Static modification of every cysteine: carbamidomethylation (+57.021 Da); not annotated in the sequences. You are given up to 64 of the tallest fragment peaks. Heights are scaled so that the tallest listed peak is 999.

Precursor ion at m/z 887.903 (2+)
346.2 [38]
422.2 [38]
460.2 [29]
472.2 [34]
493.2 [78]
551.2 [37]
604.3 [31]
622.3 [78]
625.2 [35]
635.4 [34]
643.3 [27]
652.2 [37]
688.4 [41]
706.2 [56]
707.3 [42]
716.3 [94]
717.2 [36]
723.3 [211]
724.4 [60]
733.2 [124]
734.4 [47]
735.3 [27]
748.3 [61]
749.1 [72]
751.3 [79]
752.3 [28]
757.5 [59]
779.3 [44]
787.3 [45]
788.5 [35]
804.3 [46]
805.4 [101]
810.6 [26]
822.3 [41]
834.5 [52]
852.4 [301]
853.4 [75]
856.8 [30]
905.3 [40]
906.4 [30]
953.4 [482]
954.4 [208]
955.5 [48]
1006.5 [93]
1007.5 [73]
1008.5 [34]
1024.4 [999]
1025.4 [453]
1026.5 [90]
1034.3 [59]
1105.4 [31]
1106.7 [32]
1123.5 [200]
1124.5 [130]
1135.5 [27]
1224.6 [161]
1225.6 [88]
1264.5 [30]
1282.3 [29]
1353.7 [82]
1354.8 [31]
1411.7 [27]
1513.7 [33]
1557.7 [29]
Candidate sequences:
* FNCETVATETEFQAK (near certain, 99%)
Modified residues: only the fixed ones; Formula: C76H115N19O28S; Theoretical neutral mass: 1773.7880 Da; Explained intensity: 79%; Cleavages seen: 12 of 14
Peaks accounted for: y3 +QAK (346.2), y4 +F (493.2), y5 +E (622.3), y6 +T (723.3), y7 +E (852.4), y8 +T (953.4), y9 +A (1024.4), y10 +V (1123.5), y11 +T (1224.6), y12 +E (1353.7), y13 +C (1513.7), y13(2+) (757.5), b3 +FNC (422.2), b4 +E (551.2), b5 +T (652.2), b6 +V (751.3), b7 +A (822.3), b13 (1557.7), y5-H2O (604.3), y6-NH3 (706.2), y9-H2O (1006.5), b6-H2O (733.2), b7-H2O (804.3), b8-H2O (905.3), b9-H2O (1034.3), b10-H2O (1135.5), b11-H2O (1264.5), b7-NH3 or y14-H2O(2+) (805.4), y6 iso1 (724.4), b6 iso1 (752.3), y7 iso1 (853.4), y8 iso1 (954.4), y9 iso1 (1025.4), y10 iso1 (1124.5), y11 iso1 (1225.6), y12 iso1 (1354.8)

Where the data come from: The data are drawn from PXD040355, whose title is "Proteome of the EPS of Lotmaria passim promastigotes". Sample conditions: organism: Lotmaria passim; material: extracellular polymeric substances with extracellular vesicles from promastigotes; time: late-log phase; extract: 100,000 x g ultracentrifugation pellet, in-gel trypsin digest. The sample was digested using trypsin. Precursors were fragmented using CID; instrument: LTQ Orbitrap Velos. Fragment tolerance: 0.5 m/z.